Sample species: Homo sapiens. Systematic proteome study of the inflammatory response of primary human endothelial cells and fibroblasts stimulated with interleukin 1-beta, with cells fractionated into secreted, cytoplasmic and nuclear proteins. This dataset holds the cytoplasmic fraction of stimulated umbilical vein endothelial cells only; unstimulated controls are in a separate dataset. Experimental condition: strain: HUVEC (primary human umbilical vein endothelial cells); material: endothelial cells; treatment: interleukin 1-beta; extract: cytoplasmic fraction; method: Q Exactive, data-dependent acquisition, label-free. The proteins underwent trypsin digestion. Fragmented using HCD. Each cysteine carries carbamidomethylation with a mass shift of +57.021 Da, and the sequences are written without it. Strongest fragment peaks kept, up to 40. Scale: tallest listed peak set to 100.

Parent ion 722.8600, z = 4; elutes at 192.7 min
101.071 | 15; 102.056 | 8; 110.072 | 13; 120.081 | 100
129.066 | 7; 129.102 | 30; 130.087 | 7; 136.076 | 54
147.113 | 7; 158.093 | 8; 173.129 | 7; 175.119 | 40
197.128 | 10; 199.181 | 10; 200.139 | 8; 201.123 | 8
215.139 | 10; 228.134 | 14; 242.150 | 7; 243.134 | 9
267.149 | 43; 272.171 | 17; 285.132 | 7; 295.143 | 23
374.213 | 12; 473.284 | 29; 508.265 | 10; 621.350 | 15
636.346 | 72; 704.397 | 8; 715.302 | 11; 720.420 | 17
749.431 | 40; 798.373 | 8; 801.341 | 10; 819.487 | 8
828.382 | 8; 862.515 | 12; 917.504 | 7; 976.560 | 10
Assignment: FFYSDQN[+0.9840]VDSRDPVQLNLLYVQAR
Confidence: toss-up
Close rivals: FFYSDQNVDSRDPVQ[+0.9840]LNLLYVQAR - long shot; FFYSDQ[+0.9840]NVDSRDPVQLNLLYVQAR - long shot
Localization is not certain.
Observed mass: 2887.411 Da
Matched peaks (top candidate):
| m/z | ion |
|---|---|
| 101.071 | imm. Q |
| 120.081 | imm. F |
| 136.076 | imm. Y |
| 158.093 | y1-NH3 |
| 175.119 | y1 |
| 197.128 | int. PV |
| 200.139 | int. VQ-CO |
| 228.134 | int. VQ |
| 242.150 | int. QL |
| 267.149 | a2 |
| 295.143 | b2 |
| 374.213 | y3 |
| 473.284 | y4 |
| 636.346 | y5 |
| 749.431 | y6 |
| 862.515 | y7 |
| 976.560 | y8 |